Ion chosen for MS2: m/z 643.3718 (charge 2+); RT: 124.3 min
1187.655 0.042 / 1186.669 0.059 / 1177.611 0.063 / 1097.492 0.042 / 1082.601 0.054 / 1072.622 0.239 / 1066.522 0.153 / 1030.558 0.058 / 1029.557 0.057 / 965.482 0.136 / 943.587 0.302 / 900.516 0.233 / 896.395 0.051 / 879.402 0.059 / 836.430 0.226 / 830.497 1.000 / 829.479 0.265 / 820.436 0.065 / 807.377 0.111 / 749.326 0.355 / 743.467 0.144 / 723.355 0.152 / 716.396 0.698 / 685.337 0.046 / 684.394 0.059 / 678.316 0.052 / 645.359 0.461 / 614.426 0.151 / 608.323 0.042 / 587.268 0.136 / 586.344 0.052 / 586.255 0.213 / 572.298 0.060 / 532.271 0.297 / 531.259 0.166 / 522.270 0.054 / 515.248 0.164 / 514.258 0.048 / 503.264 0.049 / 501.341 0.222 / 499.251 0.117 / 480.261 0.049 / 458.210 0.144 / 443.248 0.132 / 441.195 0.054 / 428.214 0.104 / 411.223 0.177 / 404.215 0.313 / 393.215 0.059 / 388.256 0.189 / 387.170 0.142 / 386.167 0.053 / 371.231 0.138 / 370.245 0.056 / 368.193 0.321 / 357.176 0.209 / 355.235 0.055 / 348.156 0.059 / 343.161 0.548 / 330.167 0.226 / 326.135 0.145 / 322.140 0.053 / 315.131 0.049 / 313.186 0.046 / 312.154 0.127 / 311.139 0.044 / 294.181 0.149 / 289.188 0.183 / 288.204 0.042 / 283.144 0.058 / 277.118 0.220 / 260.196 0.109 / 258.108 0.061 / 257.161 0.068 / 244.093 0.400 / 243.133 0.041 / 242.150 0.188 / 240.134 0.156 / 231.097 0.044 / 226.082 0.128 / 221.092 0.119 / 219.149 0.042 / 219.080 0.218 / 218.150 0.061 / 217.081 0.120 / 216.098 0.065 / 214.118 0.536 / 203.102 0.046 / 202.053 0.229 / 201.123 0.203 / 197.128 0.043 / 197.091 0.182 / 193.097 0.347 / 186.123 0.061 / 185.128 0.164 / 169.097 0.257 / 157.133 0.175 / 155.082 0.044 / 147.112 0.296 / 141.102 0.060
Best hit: VNEISELLQIK
Confidence in the match: 99%
Molecular formula: C57H100N14O19 | Mass error: +0.1 ppm | Protein: Histidinol phosphatase (B9G79_12615, A0A1Z3NA45) | Organism: Bdellovibrio bacteriovorus | Observed mass: 1284.729 Da | Order not fixed by the main ion series: none
Peaks accounted for:
m/z 147.11: y1
m/z 260.20: y2
m/z 388.26: y3
m/z 501.34: y4
m/z 614.43: y5
m/z 743.47: y6
m/z 830.50: y7
m/z 943.59: y8
m/z 1072.62: y9
m/z 1186.67: y10
m/z 214.12: b2
m/z 343.16: b3
m/z 370.25: y3-H2O
m/z 371.23: y3-NH3
m/z 197.09: b2-NH3
m/z 326.14: b3-NH3
m/z 186.12: a2
m/z 312.15: int. EIS-H2O
m/z 330.17: int. EIS
m/z 355.24: int. LLQ
m/z 357.18: int. NEI
m/z 443.25: int. ISEL

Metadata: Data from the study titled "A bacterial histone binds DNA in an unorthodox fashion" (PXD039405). Sample details: organism: Bdellovibrio bacteriovorus; material: cells; extract: whole cell extract; method: Q Exactive, HCD, 120 min gradient. The digestion used trypsin. Fragmentation was done with HCD.